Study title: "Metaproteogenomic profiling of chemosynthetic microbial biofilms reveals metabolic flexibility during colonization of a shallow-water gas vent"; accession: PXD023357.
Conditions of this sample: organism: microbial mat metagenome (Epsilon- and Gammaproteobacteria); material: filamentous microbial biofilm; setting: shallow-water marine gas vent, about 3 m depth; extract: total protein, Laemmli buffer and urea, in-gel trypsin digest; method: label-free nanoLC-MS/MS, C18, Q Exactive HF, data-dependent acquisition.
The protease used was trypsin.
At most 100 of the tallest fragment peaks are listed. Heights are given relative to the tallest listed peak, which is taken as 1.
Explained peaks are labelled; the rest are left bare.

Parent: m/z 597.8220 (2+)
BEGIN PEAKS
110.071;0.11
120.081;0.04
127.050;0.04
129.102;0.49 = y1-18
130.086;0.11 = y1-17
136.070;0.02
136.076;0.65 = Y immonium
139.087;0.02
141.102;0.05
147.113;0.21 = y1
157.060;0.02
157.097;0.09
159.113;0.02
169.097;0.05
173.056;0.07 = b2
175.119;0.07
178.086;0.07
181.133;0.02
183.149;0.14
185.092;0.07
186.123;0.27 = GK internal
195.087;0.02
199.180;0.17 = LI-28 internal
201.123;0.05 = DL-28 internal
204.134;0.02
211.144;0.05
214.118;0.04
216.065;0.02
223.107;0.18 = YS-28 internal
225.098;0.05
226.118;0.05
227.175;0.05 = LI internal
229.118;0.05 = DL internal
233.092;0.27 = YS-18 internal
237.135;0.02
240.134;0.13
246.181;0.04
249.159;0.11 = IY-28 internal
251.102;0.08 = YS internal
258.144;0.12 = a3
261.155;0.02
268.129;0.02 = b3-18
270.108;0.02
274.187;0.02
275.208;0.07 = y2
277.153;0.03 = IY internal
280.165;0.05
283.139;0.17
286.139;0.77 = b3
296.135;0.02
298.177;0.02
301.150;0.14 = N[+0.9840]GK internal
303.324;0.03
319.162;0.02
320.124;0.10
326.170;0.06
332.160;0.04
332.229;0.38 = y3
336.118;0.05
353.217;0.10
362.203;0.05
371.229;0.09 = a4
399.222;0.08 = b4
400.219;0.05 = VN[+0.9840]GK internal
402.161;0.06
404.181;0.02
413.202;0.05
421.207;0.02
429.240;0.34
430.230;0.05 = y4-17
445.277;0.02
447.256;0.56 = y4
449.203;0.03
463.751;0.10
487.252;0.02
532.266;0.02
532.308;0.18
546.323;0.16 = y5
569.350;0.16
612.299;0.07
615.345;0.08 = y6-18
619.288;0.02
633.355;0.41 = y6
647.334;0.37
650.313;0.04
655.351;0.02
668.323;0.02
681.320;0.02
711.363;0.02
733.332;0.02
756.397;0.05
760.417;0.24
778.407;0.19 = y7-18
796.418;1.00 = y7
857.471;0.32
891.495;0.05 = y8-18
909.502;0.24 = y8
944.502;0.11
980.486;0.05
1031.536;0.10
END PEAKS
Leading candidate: GDLIYSVN[+0.9840]GKK [confident]
Mods: deamidation on N8; Molecular formula: C53H87N13O18; Precursor mass error: +0.2 ppm; Intensity explained: 61%; Bond coverage: 9 of 10; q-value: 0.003; Precursor neutral mass: 1193.629 Da; Stretches of unproven order: G1-D2